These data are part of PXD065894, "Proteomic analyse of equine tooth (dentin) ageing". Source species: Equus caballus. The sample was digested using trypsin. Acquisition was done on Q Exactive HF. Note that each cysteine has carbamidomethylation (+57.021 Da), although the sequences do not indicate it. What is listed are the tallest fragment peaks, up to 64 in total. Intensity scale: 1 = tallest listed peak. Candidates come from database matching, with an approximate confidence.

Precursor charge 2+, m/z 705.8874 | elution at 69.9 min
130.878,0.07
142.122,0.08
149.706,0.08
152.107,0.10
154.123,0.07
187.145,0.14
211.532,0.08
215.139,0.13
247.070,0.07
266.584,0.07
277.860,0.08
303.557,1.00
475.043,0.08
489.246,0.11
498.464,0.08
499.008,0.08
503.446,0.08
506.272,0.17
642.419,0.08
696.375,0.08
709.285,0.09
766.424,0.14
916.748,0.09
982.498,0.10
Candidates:
1. LTITTDFIPSFR (confidence 90%)
Mods: none
Elemental formula: C66H103N15O19
Monoisotopic mass: 1409.7555 Da
Share of listed intensity explained: 25%
From protein: Complement C3 (C3, A0A9L0RG95)
Fragment annotation: 506.27 = y4, 766.42 = y6, 982.50 = y8, 215.14 = b2, 489.25 = y4-NH3, 187.15 = a2